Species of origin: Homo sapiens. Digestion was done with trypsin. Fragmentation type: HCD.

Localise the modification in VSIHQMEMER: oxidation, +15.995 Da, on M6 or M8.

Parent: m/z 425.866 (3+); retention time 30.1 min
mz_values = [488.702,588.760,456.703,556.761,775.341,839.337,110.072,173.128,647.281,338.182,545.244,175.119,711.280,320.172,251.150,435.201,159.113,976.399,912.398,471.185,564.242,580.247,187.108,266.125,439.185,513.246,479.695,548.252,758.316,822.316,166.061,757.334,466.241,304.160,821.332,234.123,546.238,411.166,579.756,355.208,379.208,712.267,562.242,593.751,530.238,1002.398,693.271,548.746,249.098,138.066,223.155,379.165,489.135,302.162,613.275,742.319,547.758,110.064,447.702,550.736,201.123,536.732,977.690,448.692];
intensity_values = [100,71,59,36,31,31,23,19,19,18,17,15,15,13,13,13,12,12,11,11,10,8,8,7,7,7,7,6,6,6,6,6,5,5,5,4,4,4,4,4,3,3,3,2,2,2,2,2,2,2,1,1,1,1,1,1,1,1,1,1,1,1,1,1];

When tested against y3 at 435.201 and y4 at 564.242, the placement at M6 holds and the placement at M8 does not. The modification lies on M6, hence VSIHQM[+15.9949]EMER.

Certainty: firm
Matched peaks: {"immonium H": 110.072, "a2": 159.113, "int. SI-CO": 173.128, "y1": 175.119, "b2": 187.108, "int. SI": 201.123, "int. IH-CO": 223.155, "int. IH": 251.150, "int. HQ": 266.125, "y2": 304.160, "int. SIH-H2O": 320.172, "int. SIH": 338.182, "int. IHQ": 379.208, "y6-H2O 2+": 411.166, "y3": 435.201, "y7-CH4SO 2+": 456.703, "int. SIHQ": 466.241, "y7-H2O 2+": 479.695, "y7 2+": 488.702, "y8-CH4SO 2+": 513.246, "y8-NH3 2+": 536.732, "y8 2+": 545.244, "y4-H2O": 546.238, "y9-CH4SO 2+": 556.761, "y4": 564.242, "y9-H2O 2+": 579.756, "y9-NH3 2+": 580.247, "y9 2+": 588.760, "y5-CH4SO": 647.281, "y5-H2O": 693.271, "y5": 711.280, "y6-CH4SO": 775.341, "y6-H2O": 821.332, "y6-NH3": 822.316, "y6": 839.337, "y7-CH4SO": 912.398, "y7": 976.399}